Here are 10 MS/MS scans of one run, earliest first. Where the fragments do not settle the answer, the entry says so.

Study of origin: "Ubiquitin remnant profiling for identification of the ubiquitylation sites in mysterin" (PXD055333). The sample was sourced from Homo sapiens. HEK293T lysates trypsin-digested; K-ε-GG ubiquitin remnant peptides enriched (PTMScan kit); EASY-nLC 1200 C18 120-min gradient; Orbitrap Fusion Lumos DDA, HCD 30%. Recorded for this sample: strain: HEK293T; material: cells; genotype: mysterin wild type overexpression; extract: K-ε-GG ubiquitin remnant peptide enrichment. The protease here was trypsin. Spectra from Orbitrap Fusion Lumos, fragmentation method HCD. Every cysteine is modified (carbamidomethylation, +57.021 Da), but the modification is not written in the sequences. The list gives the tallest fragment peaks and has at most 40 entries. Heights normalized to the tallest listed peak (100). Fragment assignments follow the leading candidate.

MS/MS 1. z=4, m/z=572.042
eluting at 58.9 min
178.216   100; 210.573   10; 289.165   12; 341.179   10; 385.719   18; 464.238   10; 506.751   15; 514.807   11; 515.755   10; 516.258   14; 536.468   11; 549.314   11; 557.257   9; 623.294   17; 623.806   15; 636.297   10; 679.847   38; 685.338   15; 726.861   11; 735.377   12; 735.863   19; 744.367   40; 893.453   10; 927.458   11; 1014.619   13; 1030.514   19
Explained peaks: y2 at 289.165; b7++ at 464.238; y8-H2O++ at 506.751; y8++ at 515.755; y4 at 549.314; y10++ at 623.294; y11++ at 679.847; b5 at 685.338; y12-NH3++ at 735.863; y12++ at 744.367; y7 at 893.453; b7 at 927.458; y8 at 1030.514
Proposed sequence: K(gg)HTGFLEISQHSQEFINR, probability 0.90
Modifications: a diglycine remnant of ubiquitin on K1 | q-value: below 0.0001 | From protein: tRNA methyltransferase 10 homolog C (TRMT10C, Q7L0Y3) | Species: Homo sapiens | Residues the ladder does not order: K1-F5, S9-Q10, S12-E14, F15-I16, N17-R18

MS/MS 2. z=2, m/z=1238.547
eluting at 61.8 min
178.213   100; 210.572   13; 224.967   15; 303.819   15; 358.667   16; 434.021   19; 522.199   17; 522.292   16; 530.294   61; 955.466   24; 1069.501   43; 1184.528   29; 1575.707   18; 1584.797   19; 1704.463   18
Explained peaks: b4 at 522.199; y6 at 530.294; y10 at 955.466; y12 at 1069.501; y13 at 1184.528
Proposed sequence: (ac)-AMNYNAK(gg)DEVDGGPPCAPGGTAK, probability 0.60

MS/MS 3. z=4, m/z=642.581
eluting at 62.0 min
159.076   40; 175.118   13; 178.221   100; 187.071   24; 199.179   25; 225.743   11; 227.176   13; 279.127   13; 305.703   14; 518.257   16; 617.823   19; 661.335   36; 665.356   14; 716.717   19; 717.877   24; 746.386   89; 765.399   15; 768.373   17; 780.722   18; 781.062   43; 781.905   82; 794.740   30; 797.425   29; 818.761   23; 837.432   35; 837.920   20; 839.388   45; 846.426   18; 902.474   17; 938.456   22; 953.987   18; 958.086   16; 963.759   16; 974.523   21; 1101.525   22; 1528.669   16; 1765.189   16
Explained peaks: a2 at 159.076; y1 at 175.118; b2 at 187.071; y11++ at 617.823; y12++ at 661.335; y13++ at 717.877; y14++ at 746.386; y20+++ at 765.399; y15++ at 781.905; y7 at 797.425; y16-NH3++ at 837.432; y17++ at 902.474
Proposed sequence: DASFK(gg)TLQAGLSSNHVSHGEVLR, probability 0.90
Modifications: a diglycine remnant of ubiquitin on K5 | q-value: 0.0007 | From protein: Elongator complex protein 1 (ELP1, O95163) | Species: Homo sapiens | Residues the ladder does not order: D1-A2, F4-T6, L7-Q8, S13-V16, S17-L22

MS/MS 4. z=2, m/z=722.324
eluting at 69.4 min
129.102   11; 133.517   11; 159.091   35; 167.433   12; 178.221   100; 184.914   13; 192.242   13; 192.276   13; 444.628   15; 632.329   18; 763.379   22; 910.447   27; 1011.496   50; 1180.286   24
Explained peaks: y1-H2O at 129.102; W immonium at 159.091; y4 at 632.329; y5 at 763.379; y6 at 910.447; y7 at 1011.496
Proposed sequence: DMWTFMK(gg)ENK, probability 0.85
Modifications: a diglycine remnant of ubiquitin on K7 | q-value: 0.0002 | From protein: Zinc finger CCCH domain-containing protein 7B (ZC3H7B, Q9UGR2) | Species: Homo sapiens | Residues the ladder does not order: D1-W3, K7-K10

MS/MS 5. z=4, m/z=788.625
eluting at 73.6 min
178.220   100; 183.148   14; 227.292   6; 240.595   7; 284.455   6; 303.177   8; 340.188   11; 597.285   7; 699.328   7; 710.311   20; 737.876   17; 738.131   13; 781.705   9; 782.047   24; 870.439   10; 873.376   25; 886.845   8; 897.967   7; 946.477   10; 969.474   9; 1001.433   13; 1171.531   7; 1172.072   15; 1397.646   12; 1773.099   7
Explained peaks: y3 at 303.177; int(PIE) at 340.188; b6 at 597.285; y12++ at 699.328; y6 at 710.311; y19+++ at 781.705; y19+++ M+1 at 782.047; y7 at 873.376; y8 at 1001.433; y10 at 1171.531; y19++ at 1172.072; y12 at 1397.646
Proposed sequence: EGAPIEPDPPVSHWK(gg)PEAVQYYEDGAR, probability 0.90
Modifications: a diglycine remnant of ubiquitin on K15 | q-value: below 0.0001 | From protein: Serine/threonine-protein phosphatase PGAM5, mitochondrial (PGAM5, Q96HS1) | Species: Homo sapiens | Residues the ladder does not order: E1-E6, P7-D8, P9-K15, P16-E17, A18-V19, Y22-D24, G25-R27

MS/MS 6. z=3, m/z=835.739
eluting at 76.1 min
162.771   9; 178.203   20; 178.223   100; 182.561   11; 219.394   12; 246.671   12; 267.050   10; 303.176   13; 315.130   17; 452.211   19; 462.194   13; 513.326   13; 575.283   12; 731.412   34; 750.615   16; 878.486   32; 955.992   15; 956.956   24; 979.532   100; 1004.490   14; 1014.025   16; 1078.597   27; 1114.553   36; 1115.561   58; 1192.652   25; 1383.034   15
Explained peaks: y2 at 303.176; b4-H2O at 315.130; b5-H2O at 462.194; b6-H2O at 575.283; y5 at 731.412; y6 at 878.486; y16++ at 956.956; y7 at 979.532; y17-H2O++ at 1004.490; y8 at 1078.597; y9 at 1192.652
Proposed sequence: SSGTFLSGLSDCTNVTFSK(gg)VQR, probability 0.90
Modifications: a diglycine remnant of ubiquitin on K19 | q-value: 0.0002 | From protein: RRP12-like protein (RRP12, Q5JTH9) | Species: Homo sapiens | Residues the ladder does not order: S1-L6, S7-T13, S18-V20, Q21-R22

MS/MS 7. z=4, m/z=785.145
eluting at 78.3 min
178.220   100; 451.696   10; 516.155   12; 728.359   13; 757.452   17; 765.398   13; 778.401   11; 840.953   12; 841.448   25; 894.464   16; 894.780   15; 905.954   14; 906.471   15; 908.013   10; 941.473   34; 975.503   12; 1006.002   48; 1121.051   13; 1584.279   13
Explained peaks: y12++ at 728.359; y14++ at 841.448; y15++ at 905.954; b15++ at 906.471; y16++ at 941.473; y17++ at 1006.002
Proposed sequence: ETINK(gg)AQEVEAELLESHQEETNQLLK, probability 0.60

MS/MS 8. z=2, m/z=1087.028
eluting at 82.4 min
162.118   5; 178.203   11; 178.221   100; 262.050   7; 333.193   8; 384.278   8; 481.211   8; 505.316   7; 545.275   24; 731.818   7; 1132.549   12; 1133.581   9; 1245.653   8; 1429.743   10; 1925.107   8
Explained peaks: y2 at 333.193; y4 at 545.275; y8 at 1132.549; y11 at 1429.743
Proposed sequence: ENLEEEAIIMK(gg)DVPDWK, probability 0.90
Modifications: a diglycine remnant of ubiquitin on K11 | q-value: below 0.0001 | From protein: NADH dehydrogenase [ubiquinone] 1 alpha subcomplex subunit 13 (NDUFA13, Q9P0J0) | Species: Homo sapiens | Residues the ladder does not order: E1-E6, A7-I9, M10-V13, P14-D15, W16-K17

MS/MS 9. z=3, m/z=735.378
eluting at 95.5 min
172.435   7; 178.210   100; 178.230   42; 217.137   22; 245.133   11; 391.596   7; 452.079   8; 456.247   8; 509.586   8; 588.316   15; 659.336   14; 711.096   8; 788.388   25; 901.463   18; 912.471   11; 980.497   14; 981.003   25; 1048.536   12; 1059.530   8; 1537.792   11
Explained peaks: a2 at 217.137; b2 at 245.133; y5 at 588.316; y6 at 659.336; y7 at 788.388; y8 at 901.463; y16++ at 980.497; y16++ M+1 at 981.003; y9 at 1048.536
Proposed sequence: MIPK(gg)VEWSAFLEAADNLR, probability 0.90
Modifications: a diglycine remnant of ubiquitin on K4 | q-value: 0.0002 | From protein: Multifunctional methyltransferase subunit TRM112-like protein (TRMT112, Q9UI30) | Species: Homo sapiens | Residues the ladder does not order: M1-I2, P3-A9, A14-R18

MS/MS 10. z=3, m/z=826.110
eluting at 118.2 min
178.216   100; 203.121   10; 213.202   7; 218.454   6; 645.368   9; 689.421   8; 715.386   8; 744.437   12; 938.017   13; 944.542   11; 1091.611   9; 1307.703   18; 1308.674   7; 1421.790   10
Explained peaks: a2 at 203.121; y4 at 645.368; y5 at 744.437; y15++ at 938.017; y7 at 944.542; y8 at 1091.611; y10 at 1307.703
Proposed sequence: VMEELPLMLLSEFSLVDK(gg)LR, probability 0.90
Modifications: a diglycine remnant of ubiquitin on K18 | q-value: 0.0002 | From protein: E3 ubiquitin-protein ligase RNF213 (RNF213, Q63HN8) | Species: Homo sapiens | Residues the ladder does not order: V1-L5, P6-L10, S11-E12, S14-L15, D17-R20